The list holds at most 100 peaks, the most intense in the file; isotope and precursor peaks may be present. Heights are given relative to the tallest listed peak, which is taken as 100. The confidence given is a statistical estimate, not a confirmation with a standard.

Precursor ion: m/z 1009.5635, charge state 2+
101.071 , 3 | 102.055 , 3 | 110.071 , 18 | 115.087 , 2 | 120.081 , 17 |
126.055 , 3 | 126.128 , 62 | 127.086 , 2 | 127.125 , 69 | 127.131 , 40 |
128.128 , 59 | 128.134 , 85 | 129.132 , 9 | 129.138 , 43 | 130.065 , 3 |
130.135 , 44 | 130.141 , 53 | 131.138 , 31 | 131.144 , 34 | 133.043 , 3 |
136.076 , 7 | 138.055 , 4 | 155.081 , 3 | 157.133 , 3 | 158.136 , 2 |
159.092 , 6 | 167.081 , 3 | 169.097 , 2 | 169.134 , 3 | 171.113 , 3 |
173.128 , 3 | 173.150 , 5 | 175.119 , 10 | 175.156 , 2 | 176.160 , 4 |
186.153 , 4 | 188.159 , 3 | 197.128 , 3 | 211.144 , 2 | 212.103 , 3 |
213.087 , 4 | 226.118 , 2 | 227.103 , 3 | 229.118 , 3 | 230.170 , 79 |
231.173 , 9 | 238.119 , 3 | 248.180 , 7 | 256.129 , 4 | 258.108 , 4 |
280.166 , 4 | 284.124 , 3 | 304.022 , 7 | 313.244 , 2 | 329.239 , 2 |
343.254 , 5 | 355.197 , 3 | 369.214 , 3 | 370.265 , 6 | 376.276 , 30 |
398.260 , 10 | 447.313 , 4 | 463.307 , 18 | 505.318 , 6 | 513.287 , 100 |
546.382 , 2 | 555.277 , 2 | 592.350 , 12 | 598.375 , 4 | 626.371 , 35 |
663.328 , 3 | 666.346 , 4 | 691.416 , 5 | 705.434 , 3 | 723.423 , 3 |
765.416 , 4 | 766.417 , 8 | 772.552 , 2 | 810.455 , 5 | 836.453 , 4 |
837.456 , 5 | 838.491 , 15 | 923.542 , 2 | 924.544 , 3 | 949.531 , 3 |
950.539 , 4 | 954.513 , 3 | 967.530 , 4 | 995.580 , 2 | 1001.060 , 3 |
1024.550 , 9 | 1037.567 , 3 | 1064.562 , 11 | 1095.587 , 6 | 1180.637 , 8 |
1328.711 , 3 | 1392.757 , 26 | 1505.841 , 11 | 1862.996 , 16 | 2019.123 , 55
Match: [TMT6plex]-PADLPSLAADFVESK[TMT6plex] [0.99]
Molecular formula: C86[13C]8H150N18[15N]2O28; Monoisotopic mass: 2017.1138 Da; Precursor error: -0.6 ppm; Bonds covered: 12 of 14; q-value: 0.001; From protein: Albumin (ALB, P02768); Residues whose order the peaks leave open: P1-A2, A9-D10
Ions assigned:
m/z 376.276: y1
m/z 463.307: y2
m/z 592.350: y3
m/z 691.416: y4
m/z 838.491: y5
m/z 1024.550: y7
m/z 1095.587: y8
m/z 1392.757: y11
m/z 1505.841: y12
m/z 398.260: b2
m/z 513.287: b3
m/z 626.371: b4
m/z 723.423: b5
m/z 810.455: b6
m/z 923.542: b7
m/z 1180.637: b10
m/z 837.456: y14-H2O²⁺
m/z 370.265: a2
m/z 598.375: a4
m/z 211.144: internal-LP
m/z 229.118: internal-DL
m/z 258.108: internal-AAD
m/z 369.214: internal-PSLA
m/z 555.277: internal-PSLAAD
m/z 102.055: E immonium
m/z 120.081: F immonium
m/z 230.170: whole tag
m/z 126.128: tag reporter
m/z 127.125: tag reporter
m/z 127.131: tag reporter
m/z 128.128: tag reporter
m/z 128.134: tag reporter
m/z 129.132: tag reporter
m/z 129.138: tag reporter
m/z 130.135: tag reporter
m/z 130.141: tag reporter
m/z 131.138: tag reporter
m/z 131.144: tag reporter
m/z 231.173: whole tag M+1
m/z 924.544: b7 M+1

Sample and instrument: Biological source: Homo sapiens. Sample conditions: material: esophageal biopsy; multiplexed: Barrett's esophagus, paired adjacent normal and non-Barrett's control biopsies. The sample was digested using trypsin. Which instrument? Q Exactive HF-X. Processing: isotope clusters collapsed and converted to charge 1; other peaks left as measured.